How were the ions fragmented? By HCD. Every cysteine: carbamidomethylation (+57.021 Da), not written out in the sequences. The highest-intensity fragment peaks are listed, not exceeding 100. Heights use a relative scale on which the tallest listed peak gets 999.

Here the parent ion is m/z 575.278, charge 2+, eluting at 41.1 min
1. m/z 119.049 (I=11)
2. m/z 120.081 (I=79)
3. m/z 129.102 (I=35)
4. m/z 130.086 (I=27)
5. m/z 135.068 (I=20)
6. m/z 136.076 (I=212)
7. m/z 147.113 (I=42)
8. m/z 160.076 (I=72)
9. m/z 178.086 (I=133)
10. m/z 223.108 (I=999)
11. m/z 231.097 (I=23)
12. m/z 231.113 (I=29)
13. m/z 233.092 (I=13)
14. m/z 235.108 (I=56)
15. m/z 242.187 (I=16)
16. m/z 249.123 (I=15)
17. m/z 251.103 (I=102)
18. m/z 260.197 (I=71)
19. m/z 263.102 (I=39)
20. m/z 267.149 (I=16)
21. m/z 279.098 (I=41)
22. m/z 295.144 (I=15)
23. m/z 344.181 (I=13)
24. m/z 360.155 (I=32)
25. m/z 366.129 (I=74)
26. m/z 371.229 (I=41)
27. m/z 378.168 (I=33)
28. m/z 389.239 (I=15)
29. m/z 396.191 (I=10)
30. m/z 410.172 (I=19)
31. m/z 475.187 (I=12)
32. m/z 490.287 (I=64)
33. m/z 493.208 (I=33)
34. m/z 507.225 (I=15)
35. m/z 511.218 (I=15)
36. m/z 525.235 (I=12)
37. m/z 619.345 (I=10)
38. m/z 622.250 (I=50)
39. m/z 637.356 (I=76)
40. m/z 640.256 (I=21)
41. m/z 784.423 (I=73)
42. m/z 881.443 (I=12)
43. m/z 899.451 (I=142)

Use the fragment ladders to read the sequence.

With a charge of 2+, the precursor at m/z 575.278 amounts to 1148.541 Da as a neutral molecule.

Reading the y ions from the C-terminus, with water plus a proton (19.018) as the start:
y1 147.113: +128.095 = K
y2 260.197: +113.084 = L/I
y3 389.239: +129.042 = E
y4 490.287: +101.048 = T
y5 637.356: +147.069 = F
y6 784.423: +147.067 = F
y7 899.451: +115.028 = D
Delta (MH+ - last y): 250.10 = maybe S + Y; order not shown

Here is the b series, read from the N-terminus and starting from a proton (1.007):
b2 251.103: +250.096 = maybe S + Y; order not shown
b3 366.129: +115.026 = D

The steps fix <250.096>DFFTELK, where a mass stands for residues that they leave open. Leu and Ile weigh the same, so both are written L.

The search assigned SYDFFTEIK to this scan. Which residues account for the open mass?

250.096: SY, 250.095 by calculation
The peptide's calculated mass is 1148.539 Da.

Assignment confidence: secure
Peak annotations: F immonium 120.081 | y1-H2O 129.102 | y1-NH3 130.086 | Y immonium 136.076 | y1 147.113 | a2 223.108 | int(TE) 231.097 | int(FT-H2O) 231.113 | b2-H2O 233.092 | int(DF-CO) 235.108 | y2-H2O 242.187 | int(FT) 249.123 | b2 251.103 | y2 260.197 | int(DF) 263.102 | int(FF-CO) 267.149 | int(YD) 279.098 | int(FF) 295.144 | int(TEI) 344.181 | int(FTE-H2O) 360.155 | b3 366.129 | y3-H2O 371.229 | int(FTE) 378.168 | y3 389.239 | int(FFT) 396.191 | int(DFF) 410.172 | y4 490.287 | int(DFFT) 511.218 | int(FFTE) 525.235 | y5-H2O 619.345 | y5 637.356 | y6 784.423 | y7-H2O 881.443 | y7 899.451